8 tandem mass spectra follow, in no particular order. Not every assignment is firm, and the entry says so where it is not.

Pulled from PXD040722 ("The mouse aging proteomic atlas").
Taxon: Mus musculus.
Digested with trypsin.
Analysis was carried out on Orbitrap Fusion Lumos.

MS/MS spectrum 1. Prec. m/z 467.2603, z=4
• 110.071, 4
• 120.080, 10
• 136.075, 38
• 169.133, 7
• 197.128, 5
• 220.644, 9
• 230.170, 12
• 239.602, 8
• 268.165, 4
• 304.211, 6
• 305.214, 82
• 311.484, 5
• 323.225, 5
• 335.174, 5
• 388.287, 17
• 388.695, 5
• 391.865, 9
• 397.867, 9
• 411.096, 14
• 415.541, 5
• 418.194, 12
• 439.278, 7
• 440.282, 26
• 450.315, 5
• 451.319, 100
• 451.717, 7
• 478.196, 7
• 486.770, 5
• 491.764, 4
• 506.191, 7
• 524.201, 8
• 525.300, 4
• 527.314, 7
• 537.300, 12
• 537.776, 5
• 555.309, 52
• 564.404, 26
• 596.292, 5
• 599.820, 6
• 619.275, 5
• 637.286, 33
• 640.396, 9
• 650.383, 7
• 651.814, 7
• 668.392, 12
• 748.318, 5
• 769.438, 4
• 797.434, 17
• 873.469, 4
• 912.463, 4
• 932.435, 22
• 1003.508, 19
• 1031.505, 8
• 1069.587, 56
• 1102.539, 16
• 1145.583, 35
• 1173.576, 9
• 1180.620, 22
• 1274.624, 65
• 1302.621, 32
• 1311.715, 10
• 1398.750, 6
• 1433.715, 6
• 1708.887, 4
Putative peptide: no peptide assigned

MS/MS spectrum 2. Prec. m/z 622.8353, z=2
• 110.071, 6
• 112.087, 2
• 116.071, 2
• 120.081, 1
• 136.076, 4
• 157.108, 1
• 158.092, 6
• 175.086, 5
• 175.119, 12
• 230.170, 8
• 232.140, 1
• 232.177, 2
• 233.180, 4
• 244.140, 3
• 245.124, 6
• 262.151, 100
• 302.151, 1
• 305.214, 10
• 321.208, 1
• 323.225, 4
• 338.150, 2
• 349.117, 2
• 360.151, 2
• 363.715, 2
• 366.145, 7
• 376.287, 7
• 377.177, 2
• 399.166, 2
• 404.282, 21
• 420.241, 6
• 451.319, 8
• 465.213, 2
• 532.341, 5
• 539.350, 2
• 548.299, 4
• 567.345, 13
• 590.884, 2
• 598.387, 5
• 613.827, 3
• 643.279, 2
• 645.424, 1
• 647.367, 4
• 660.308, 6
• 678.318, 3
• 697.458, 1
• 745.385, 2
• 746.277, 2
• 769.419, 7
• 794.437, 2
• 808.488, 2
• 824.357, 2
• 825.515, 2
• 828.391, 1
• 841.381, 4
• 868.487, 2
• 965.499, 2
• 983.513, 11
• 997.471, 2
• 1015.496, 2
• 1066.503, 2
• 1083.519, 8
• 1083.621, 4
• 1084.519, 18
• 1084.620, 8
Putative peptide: [+304.2071]-VYW[+15.9949]VDSR
Estimated probability: 90%
Modifications: a TMTpro tag on the N-terminus and oxidation on W3
Marked peaks: 175.119 (y(1)) | 262.151 (y(2)) | 377.177 (y(3)) | 678.318 (y(5)) | 841.381 (y(6)) | 404.282 (b(1)) | 567.345 (b(2)) | 769.419 (b(3)) | 868.487 (b(4)) | 983.513 (b(5)) | 157.108 (y(1)-H2O) | 158.092 (y(1)-NH3) | 244.140 (y(2)-H2O) | 245.124 (y(2)-NH3) | 360.151 (y(3)-NH3) | 660.308 (y(5)-H2O) | 824.357 (y(6)-NH3) | 965.499 (b(5)-H2O) | 376.287 (a(1)) | 539.350 (a(2)) | 613.827 (parent-H2O^2) | 302.151 (int. W[+15.9949]V) | 338.150 (int. YW[+15.9949]-CO) | 366.145 (int. YW[+15.9949]) | 465.213 (int. YW[+15.9949]V) | 112.087 (immonium R-NH3) | 136.076 (immonium Y) | 305.214 (intact tag)

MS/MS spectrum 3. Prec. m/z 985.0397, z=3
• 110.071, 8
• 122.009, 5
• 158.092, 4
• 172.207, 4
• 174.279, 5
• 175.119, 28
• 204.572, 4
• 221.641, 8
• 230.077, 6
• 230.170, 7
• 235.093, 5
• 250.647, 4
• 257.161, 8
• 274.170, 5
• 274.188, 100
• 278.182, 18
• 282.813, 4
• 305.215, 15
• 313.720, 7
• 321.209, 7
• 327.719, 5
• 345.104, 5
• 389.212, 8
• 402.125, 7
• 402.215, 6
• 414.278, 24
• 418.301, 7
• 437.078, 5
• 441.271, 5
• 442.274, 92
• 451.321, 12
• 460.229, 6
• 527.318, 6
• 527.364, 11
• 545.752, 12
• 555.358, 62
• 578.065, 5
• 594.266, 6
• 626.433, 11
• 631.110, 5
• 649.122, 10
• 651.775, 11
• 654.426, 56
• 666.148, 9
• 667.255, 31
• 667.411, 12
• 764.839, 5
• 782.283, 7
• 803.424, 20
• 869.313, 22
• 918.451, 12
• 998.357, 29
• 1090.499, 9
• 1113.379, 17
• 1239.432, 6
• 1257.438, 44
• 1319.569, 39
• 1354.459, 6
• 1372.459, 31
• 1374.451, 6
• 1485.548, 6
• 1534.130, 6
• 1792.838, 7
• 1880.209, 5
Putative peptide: [+304.2071]-HLVC[+45.9877]N[+0.9840]GDNDC[+45.9877]LDGSDESDC[+45.9877]EDVR
Estimated probability: 90%
Marked peaks: 175.119 (y(1)) | 274.188 (y(2)) | 389.212 (y(3)) | 667.255 (y(5)) | 782.283 (y(6)) | 869.313 (y(7)) | 998.357 (y(8)) | 1113.379 (y(9)) | 1257.438 (y(11)) | 1372.459 (y(12)) | 1485.548 (y(13)) | 442.274 (b(1)) | 221.641 (b(1)^2) | 555.358 (b(2)) | 278.182 (b(2)^2) | 654.426 (b(3)) | 327.719 (b(3)^2) | 803.424 (b(4)) | 402.215 (b(4)^2) | 918.451 (b(5)) | 1090.499 (b(7)) | 545.752 (b(7)^2) | 1319.569 (b(9)) | 158.092 (y(1)-NH3) | 257.161 (y(2)-NH3) | 1239.432 (y(11)-H2O) | 1354.459 (y(12)-H2O) | 594.266 (b(8)-NH3^2) | 651.775 (b(9)-NH3^2) | 414.278 (a(1)) | 527.364 (a(2)) | 626.433 (a(3)) | 230.077 (int. DN) | 345.104 (int. DND) | 402.125 (int. N[+0.9840]GDN) | 437.078 (int. C[+45.9877]N[+0.9840]GD) | 110.071 (immonium H) | 305.215 (intact tag)

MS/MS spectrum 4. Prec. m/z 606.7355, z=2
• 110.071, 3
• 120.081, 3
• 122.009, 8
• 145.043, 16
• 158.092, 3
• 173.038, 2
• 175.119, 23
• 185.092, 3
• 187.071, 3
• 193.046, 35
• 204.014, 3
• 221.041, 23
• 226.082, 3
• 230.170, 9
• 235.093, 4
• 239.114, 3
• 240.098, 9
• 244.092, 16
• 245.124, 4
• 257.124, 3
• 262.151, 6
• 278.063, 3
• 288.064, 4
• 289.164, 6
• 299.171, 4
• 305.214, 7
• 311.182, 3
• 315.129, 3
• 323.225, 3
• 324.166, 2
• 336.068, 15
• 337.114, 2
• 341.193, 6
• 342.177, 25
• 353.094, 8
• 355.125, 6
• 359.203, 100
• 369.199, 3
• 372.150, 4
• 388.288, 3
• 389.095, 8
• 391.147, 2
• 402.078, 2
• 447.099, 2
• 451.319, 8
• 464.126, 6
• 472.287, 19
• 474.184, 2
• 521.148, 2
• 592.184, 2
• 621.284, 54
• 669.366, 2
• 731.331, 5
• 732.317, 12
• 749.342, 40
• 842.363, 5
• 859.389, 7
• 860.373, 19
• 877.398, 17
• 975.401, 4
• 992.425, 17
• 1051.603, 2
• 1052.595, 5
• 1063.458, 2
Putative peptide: C[+45.9877]ADQQC[+45.9877]IPSR
Estimated probability: 90%
Marked peaks: 175.119 (y(1)) | 262.151 (y(2)) | 359.203 (y(3)) | 472.287 (y(4)) | 621.284 (y(5)) | 749.342 (y(6)) | 877.398 (y(7)) | 992.425 (y(8)) | 1063.458 (y(9)) | 221.041 (b(2)) | 336.068 (b(3)) | 464.126 (b(4)) | 592.184 (b(5)) | 158.092 (y(1)-NH3) | 245.124 (y(2)-NH3) | 341.193 (y(3)-H2O) | 342.177 (y(3)-NH3) | 731.331 (y(6)-H2O) | 732.317 (y(6)-NH3) | 859.389 (y(7)-H2O) | 860.373 (y(7)-NH3) | 975.401 (y(8)-NH3) | 447.099 (b(4)-NH3) | 122.009 (a(1)) | 193.046 (a(2)) | 185.092 (int. PS) | 187.071 (int. AD) | 244.092 (int. DQ) | 257.124 (int. QQ) | 278.063 (int. QC[+45.9877]) | 315.129 (int. ADQ) | 372.150 (int. DQQ) | 391.147 (int. QC[+45.9877]I) | 521.148 (int. DQQC[+45.9877])

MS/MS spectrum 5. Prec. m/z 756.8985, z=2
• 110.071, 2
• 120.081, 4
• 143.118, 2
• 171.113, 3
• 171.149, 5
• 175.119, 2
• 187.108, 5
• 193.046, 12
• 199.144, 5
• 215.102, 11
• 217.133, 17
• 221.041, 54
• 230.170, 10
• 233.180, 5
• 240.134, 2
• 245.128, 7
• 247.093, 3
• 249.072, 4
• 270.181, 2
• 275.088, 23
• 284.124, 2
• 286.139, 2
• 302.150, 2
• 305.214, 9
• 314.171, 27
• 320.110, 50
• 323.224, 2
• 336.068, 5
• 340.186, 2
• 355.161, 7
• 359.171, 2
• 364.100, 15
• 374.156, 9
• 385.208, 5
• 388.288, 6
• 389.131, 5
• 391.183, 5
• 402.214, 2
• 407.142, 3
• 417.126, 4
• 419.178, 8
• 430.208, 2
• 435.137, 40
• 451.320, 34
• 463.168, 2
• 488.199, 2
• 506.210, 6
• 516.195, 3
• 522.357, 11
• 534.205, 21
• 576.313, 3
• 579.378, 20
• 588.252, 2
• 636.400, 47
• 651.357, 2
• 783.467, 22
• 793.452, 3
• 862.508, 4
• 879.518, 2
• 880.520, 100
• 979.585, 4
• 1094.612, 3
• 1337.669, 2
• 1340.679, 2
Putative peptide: C[+45.9877]AVVDVPFGGAK[+304.2071]
Estimated probability: 90%
Marked peaks: 451.320 (y(1)) | 522.357 (y(2)) | 579.378 (y(3)) | 636.400 (y(4)) | 783.467 (y(5)) | 880.520 (y(6)) | 979.585 (y(7)) | 1094.612 (y(8)) | 221.041 (b(2)) | 320.110 (b(3)) | 419.178 (b(4)) | 534.205 (b(5)) | 516.195 (b(5)-H2O) | 193.046 (a(2)) | 391.183 (a(4)) | 506.210 (a(5)) | 143.118 (int. AV-CO) | 171.113 (int. AV) | 171.149 (int. VV-CO) | 187.108 (int. VD-CO) | 199.144 (int. VV) | 215.102 (int. VD) | 217.133 (int. PF-CO) | 245.128 (int. PF) | 270.181 (int. AVV) | 302.150 (int. PFG) | 314.171 (int. VVD) | 359.171 (int. PFGG) | 385.208 (int. AVVD) | 430.208 (int. PFGGA) | 120.081 (immonium F) | 305.214 (intact tag)

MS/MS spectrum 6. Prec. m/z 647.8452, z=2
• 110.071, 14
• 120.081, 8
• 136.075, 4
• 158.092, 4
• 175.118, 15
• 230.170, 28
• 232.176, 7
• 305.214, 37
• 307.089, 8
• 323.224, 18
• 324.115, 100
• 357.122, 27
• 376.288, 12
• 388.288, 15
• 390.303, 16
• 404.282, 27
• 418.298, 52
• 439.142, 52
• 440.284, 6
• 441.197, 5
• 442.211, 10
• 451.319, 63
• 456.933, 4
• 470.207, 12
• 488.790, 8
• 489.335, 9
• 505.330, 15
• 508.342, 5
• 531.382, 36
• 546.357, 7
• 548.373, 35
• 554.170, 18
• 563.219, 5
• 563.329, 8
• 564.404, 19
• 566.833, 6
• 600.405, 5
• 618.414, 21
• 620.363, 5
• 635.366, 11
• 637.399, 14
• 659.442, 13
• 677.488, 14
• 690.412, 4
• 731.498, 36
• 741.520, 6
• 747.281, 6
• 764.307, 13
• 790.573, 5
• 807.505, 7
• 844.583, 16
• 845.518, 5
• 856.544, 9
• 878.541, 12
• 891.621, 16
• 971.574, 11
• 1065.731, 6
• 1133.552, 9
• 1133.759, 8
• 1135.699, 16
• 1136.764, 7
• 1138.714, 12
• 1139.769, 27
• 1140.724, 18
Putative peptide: [+304.2071]-LLPLN[+0.9840]DC[+45.9877]R
Estimated probability: 90%
Marked peaks: 175.118 (y(1)) | 324.115 (y(2)) | 439.142 (y(3)) | 554.170 (y(4)) | 764.307 (y(6)) | 418.298 (b(1)) | 531.382 (b(2)) | 741.520 (b(4)) | 856.544 (b(5)) | 971.574 (b(6)) | 158.092 (y(1)-NH3) | 307.089 (y(2)-NH3) | 747.281 (y(6)-NH3) | 390.303 (a(1)) | 441.197 (int. PLN[+0.9840]D) | 305.214 (intact tag)

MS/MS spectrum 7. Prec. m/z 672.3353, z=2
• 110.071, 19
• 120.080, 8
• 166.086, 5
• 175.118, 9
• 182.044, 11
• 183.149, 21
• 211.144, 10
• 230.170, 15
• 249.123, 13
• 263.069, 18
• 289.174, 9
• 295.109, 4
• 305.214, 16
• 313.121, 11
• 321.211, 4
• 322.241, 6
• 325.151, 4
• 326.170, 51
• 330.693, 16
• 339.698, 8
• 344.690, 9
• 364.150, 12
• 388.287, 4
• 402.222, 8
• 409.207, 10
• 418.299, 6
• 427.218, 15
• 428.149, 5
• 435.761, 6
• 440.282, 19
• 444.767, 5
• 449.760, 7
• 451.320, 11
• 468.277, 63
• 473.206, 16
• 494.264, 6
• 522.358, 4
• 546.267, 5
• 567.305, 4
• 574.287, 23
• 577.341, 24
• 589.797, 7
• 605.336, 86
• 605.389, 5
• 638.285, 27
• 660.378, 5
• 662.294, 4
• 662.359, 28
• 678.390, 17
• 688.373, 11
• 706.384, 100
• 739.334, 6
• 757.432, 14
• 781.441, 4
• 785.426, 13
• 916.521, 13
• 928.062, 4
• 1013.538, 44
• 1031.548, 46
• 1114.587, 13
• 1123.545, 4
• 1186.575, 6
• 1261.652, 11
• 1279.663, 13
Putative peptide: [+304.2071]-YHTPLDM[+15.9949]F
Estimated probability: 99%
Modifications: a TMTpro tag on the N-terminus and oxidation on M7; Peptide ends: one end was not made by the enzyme
Marked peaks: 166.086 (y(1)) | 313.121 (y(2)) | 428.149 (y(3)) | 638.285 (y(5)) | 739.334 (y(6)) | 468.277 (b(1)) | 605.336 (b(2)) | 706.384 (b(3)) | 402.222 (b(4)^2) | 916.521 (b(5)) | 1031.548 (b(6)) | 589.797 (b(7)^2) | 249.123 (y(2)-CH4SO) | 295.109 (y(2)-H2O) | 364.150 (y(3)-CH4SO) | 574.287 (y(5)-CH4SO) | 688.373 (b(3)-H2O) | 785.426 (b(4)-H2O) | 449.760 (b(5)-H2O^2) | 1013.538 (b(6)-H2O) | 1114.587 (b(7)-CH4SO) | 440.282 (a(1)) | 577.341 (a(2)) | 678.390 (a(3)) | 183.149 (int. PL-CO) | 211.144 (int. PL) | 263.069 (int. DM[+15.9949]) | 326.170 (int. PLD) | 427.218 (int. TPLD) | 473.206 (int. PLDM[+15.9949]) | 110.071 (immonium H) | 120.080 (immonium F) | 305.214 (intact tag)

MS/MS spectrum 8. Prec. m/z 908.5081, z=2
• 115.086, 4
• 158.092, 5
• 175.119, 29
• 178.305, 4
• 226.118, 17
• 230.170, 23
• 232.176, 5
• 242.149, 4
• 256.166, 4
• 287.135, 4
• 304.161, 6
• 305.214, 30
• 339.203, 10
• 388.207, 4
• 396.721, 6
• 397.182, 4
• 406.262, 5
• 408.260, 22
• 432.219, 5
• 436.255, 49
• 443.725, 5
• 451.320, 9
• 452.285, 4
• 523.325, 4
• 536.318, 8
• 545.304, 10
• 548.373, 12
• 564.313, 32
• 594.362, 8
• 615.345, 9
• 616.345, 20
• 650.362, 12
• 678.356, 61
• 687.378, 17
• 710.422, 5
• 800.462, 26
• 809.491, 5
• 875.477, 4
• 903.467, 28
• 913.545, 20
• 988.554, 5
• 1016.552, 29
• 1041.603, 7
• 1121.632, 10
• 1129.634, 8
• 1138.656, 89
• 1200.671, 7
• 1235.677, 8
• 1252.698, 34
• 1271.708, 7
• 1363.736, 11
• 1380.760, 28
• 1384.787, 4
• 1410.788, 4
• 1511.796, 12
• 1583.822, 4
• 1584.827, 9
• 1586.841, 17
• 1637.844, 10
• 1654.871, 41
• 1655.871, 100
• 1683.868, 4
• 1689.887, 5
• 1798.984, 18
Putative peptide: [+304.2071]-MQNPQILAALQER
Estimated probability: 99%
Modifications: a TMTpro tag on the N-terminus; Peptide ends: one end was not made by the enzyme
Marked peaks: 175.119 (y(1)) | 304.161 (y(2)) | 432.219 (y(3)) | 545.304 (y(4)) | 616.345 (y(5)) | 687.378 (y(6)) | 800.462 (y(7)) | 913.545 (y(8)) | 1041.603 (y(9)) | 1138.656 (y(10)) | 1252.698 (y(11)) | 1380.760 (y(12)) | 436.255 (b(1)) | 564.313 (b(2)) | 678.356 (b(3)) | 903.467 (b(5)) | 1016.552 (b(6)) | 1129.634 (b(7)) | 1200.671 (b(8)) | 1271.708 (b(9)) | 1384.787 (b(10)) | 158.092 (y(1)-NH3) | 287.135 (y(2)-NH3) | 1121.632 (y(10)-NH3) | 1235.677 (y(11)-NH3) | 1363.736 (y(12)-NH3) | 408.260 (a(1)) | 536.318 (a(2)) | 650.362 (a(3)) | 875.477 (a(5)) | 988.554 (a(6)) | 226.118 (int. PQ) | 242.149 (int. QI) | 256.166 (int. LAA) | 339.203 (int. PQI) | 452.285 (int. PQIL) | 523.325 (int. PQILA) | 594.362 (int. PQILAA) | 305.214 (intact tag)